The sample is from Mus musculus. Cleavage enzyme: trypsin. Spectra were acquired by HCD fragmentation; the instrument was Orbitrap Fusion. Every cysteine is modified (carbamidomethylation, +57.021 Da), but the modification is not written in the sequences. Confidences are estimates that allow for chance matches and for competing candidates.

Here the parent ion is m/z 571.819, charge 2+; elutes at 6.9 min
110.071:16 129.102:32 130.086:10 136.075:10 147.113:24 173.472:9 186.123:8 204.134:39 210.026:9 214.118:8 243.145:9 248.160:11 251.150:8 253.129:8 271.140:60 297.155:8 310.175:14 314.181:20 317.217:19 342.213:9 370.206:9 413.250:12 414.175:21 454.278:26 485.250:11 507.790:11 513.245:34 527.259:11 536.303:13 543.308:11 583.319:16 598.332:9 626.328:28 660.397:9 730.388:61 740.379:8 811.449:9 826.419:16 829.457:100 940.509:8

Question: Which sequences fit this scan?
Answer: AK(+114.04)VFEHIGK
Assignment confidence: confident, 99%

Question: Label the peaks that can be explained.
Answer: [(829.457, "y7"), (730.388, "y6"), (204.134, "y2"), (513.245, "VFEH internal"), (129.102, "y1-H2O"), (454.278, "y4"), (147.113, "y1"), (414.175, "FEH internal"), (314.181, "b2"), (317.217, "y3"), (110.071, "immonium H"), (826.419, "b6"), (583.319, "y5"), (536.303, "y8^2+"), (413.250, "b3"), (527.259, "FEHI internal"), (130.086, "y1-NH3"), (342.213, "K(+114.04)V internal"), (811.449, "y7-H2O"), (251.150, "HI internal"), (297.155, "b2-NH3"), (186.123, "y2-H2O")]

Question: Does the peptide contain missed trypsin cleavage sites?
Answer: None were missed.

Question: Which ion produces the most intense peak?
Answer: m/z 829.457 is due to y7, that is, the last 7 residues (VFEHIGK), charge 1+.

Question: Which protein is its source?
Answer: Catalase (Cat, P24270), residues 97 to 105; the same sequence is also encoded elsewhere (other genes: 1).

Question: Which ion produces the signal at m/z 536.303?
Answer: The peak at m/z 536.303 belongs to y8^2+, i.e. the last 8 residues (KVFEHIGK), charge 2+.